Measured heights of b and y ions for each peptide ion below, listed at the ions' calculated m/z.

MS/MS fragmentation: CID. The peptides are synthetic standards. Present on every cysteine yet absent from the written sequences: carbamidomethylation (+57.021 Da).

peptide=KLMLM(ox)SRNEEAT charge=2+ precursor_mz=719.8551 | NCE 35
```text
242.186 [0.02] = b2
320.145 [0.01] = y3
360.170 [0.01] = y6++
373.227 [0.05] = b3
449.188 [0.03] = y4
477.203 [0.01] = y8++
486.311 [0.09] = b4
495.765 [0.04] = b8++
533.745 [0.02] = y9++
560.286 [0.19] = b9++
563.231 [0.03] = y5
599.266 [0.03] = y10++
624.807 [0.55] = b10++
633.346 [0.09] = b5
660.326 [1.00] = b11++
806.364 [0.16] = y7
876.479 [0.06] = b7
953.399 [0.17] = y8
990.522 [0.04] = b8
1066.483 [0.16] = y9
1119.565 [0.04] = b9
1197.524 [0.25] = y10
1248.608 [0.03] = b10
1310.608 [0.15] = y11
1319.645 [0.01] = b11
```

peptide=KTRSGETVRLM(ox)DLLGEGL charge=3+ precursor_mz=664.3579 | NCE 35
```text
189.123 [0.02] = y2
230.150 [0.01] = b2
265.656 [0.01] = b5++
318.166 [0.01] = y3
330.177 [0.01] = b6++
375.187 [0.04] = y4
380.701 [0.01] = b7++
386.251 [0.01] = b3
430.235 [0.01] = b8++
473.283 [0.02] = b4
488.271 [0.06] = y5
508.286 [0.02] = b9++
530.305 [0.03] = b5
616.339 [0.01] = y11++
638.346 [0.06] = b11++
659.347 [0.01] = b6
695.859 [0.12] = b12++
716.383 [0.01] = y7
731.385 [0.01] = y13++
752.401 [0.21] = b13++
759.895 [0.02] = y14++
760.395 [0.02] = b7
808.943 [0.87] = b14++
837.454 [0.33] = b15++
859.463 [0.01] = b8
863.418 [0.01] = y8
881.462 [0.03] = y16++
901.975 [1.00] = b16++
930.486 [0.55] = b17++
976.502 [0.01] = y9
1015.564 [0.01] = b9
1128.648 [0.01] = b10
1132.603 [0.01] = y10
1231.672 [0.01] = y11
1275.684 [0.01] = b11
1332.719 [0.01] = y12
```

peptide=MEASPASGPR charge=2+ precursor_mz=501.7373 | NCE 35
```text
175.119 [0.01] = y1
244.135 [0.03] = y5++
261.090 [0.39] = b2
272.172 [0.01] = y2
292.661 [0.03] = y6++
329.193 [0.05] = y3
332.127 [0.16] = b3
336.177 [0.01] = y7++
371.696 [0.01] = y8++
416.225 [0.03] = y4
419.159 [0.25] = b4
436.217 [0.02] = y9++
487.262 [0.02] = y5
516.212 [0.01] = b5
584.315 [0.63] = y6
587.249 [0.02] = b6
671.347 [0.29] = y7
674.281 [0.02] = b7
731.303 [0.01] = b8
742.384 [1.00] = y8
828.356 [0.01] = b9
871.427 [0.11] = y9
```

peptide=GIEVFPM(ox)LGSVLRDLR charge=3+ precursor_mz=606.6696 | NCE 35
```text
171.113 [0.01] = b2
175.119 [0.01] = y1
202.119 [0.01] = y3++
280.169 [0.01] = y4++
288.203 [0.05] = y2
300.155 [0.09] = b3
386.245 [0.01] = y6++
399.224 [0.09] = b4
403.230 [0.01] = y3
458.272 [0.02] = y8++
514.814 [0.01] = y9++
546.292 [0.12] = b5
559.331 [0.01] = y4
588.332 [0.05] = y10++
636.858 [0.39] = y11++
643.345 [0.01] = b6
672.415 [0.01] = y5
708.389 [0.01] = b13++
710.392 [0.84] = y12++
759.927 [0.70] = y13++
765.903 [0.05] = b14++
771.484 [0.01] = y6
790.380 [0.01] = b7
822.445 [0.01] = b15++
824.448 [1.00] = y14++
858.516 [0.01] = y7
880.990 [0.01] = y15++
903.464 [0.01] = b8
915.537 [0.01] = y8
960.486 [0.01] = b9
1047.518 [0.01] = b10
1146.586 [0.01] = b11
1259.670 [0.01] = b12
```

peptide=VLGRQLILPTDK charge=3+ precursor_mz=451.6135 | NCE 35
```text
147.113 [0.01] = y1
182.097 [0.01] = y3++
213.160 [0.15] = b2
230.624 [0.05] = y4++
262.140 [0.01] = y2
270.181 [0.01] = b3
277.674 [0.01] = b5++
287.166 [0.06] = y5++
334.216 [0.12] = b6++
343.708 [0.01] = y6++
363.187 [0.01] = y3
390.758 [0.33] = b7++
400.250 [0.01] = y7++
426.282 [0.01] = b4
447.300 [0.01] = b8++
460.240 [0.39] = y4
495.827 [0.01] = b9++
542.330 [0.01] = y9++
546.350 [0.01] = b10++
554.341 [0.02] = b5
570.840 [1.00] = y10++
573.324 [0.36] = y5
603.864 [0.01] = b11++
627.382 [0.34] = y11++
667.425 [0.09] = b6
686.408 [0.09] = y6
780.509 [0.13] = b7
799.492 [0.01] = y7
893.593 [0.03] = b8
927.551 [0.01] = y8
```